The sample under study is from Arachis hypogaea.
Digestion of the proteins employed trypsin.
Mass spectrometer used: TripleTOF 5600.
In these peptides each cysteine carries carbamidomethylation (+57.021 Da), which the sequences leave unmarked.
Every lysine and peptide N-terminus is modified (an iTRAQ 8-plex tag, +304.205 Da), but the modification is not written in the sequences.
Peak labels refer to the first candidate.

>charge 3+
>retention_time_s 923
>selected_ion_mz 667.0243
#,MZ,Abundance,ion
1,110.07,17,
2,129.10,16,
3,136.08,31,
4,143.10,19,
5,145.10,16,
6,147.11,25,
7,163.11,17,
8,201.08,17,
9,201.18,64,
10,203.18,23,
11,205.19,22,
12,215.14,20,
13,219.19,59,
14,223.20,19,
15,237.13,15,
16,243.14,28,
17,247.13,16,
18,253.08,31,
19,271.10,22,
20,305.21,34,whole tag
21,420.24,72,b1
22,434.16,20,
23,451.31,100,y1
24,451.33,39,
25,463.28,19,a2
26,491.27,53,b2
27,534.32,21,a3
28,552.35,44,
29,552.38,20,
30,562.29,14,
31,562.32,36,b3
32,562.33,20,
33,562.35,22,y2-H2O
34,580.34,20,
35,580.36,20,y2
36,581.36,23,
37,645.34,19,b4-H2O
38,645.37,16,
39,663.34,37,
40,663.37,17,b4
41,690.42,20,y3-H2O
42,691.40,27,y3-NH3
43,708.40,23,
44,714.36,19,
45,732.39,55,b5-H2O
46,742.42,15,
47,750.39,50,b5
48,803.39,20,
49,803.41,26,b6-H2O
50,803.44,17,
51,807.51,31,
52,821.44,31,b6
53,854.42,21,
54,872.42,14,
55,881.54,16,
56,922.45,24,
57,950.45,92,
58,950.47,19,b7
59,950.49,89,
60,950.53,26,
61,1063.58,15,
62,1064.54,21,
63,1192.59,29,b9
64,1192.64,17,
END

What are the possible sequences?
DAATSAELEVQEK
ID confidence: 99%